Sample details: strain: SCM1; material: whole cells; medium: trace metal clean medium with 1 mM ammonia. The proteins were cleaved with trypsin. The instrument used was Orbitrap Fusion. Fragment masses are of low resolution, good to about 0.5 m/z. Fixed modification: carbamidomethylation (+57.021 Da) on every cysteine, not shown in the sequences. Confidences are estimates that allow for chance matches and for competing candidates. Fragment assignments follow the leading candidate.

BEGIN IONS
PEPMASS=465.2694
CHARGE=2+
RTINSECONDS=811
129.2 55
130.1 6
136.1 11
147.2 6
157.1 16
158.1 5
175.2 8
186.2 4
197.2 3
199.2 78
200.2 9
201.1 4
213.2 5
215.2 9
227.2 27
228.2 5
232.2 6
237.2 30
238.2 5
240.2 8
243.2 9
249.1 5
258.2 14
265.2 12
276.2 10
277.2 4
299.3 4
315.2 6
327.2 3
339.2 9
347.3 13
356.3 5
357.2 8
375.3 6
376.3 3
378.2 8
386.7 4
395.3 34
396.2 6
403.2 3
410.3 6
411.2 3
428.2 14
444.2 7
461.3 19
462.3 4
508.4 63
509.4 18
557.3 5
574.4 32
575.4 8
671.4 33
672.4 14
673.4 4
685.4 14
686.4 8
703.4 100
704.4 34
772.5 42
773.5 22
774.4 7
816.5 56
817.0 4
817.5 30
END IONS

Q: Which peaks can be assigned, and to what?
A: y1 +K 147.2, y2 +E 276.2, y3 +A 347.3, y4 +N 461.3, y5 +I 574.4, y6 +E 703.4, y7 +L 816.5, b2 +IL 227.2, b3 +E 356.3, y1-H2O 129.2, y2-H2O 258.2, y4-NH3 444.2, y5-NH3 557.3, y6-H2O 685.4, b3-NH3 339.2, a2 199.2, y4+i 462.3, y5+i 575.4, y6+i 704.4

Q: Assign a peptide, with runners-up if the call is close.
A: ILEINAEK (near certain, 99%)

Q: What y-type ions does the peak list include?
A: y1, y2, y3, y4, y5, y6 and y7.